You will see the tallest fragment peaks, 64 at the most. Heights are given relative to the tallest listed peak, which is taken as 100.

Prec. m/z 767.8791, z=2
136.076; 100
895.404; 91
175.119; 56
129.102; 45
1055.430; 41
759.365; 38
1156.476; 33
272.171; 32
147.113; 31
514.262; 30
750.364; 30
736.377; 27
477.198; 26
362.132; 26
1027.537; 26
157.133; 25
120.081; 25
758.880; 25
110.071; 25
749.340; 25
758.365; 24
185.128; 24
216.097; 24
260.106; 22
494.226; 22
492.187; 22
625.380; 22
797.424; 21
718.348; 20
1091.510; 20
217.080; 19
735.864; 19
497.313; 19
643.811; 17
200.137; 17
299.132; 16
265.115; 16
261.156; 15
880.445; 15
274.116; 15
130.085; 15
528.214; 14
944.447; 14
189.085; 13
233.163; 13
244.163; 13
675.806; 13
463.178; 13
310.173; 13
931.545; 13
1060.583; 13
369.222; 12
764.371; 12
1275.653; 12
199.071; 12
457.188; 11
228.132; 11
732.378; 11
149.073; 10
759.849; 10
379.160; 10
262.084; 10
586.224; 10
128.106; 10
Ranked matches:
1) ALMQFM(ox)GDQPKPR (0.99)
Chemical formula: C66H107N19O19S2; Calculated monoisotopic mass: 1533.7432 Da; Intensity explained: 23%; Bonds covered: 8 of 12; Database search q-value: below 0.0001; Source protein: Myosin XVB (Myo15b, I7HPW8); Taxon: Mus musculus
Fragment assignments: 120.081 = Imm-F | 157.133 = a2 | 175.119 = y1 | 185.128 = b2 | 272.171 = y2 | 497.313 = y4 | 625.380 = y5 | 675.806 = y11^2+ | 758.880 = precursor-H2O^2+ | 759.365 = precursor-NH3^2+ | 797.424 = y7 | 944.447 = y8 | 1091.510 = y9

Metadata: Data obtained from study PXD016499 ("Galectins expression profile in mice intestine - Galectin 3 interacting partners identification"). This sample is of Mus musculus origin. Recorded for this sample: strain: C57BL/6; material: jejunum enterocytes. Enzyme: trypsin. The spectra were recorded with HCD fragmentation.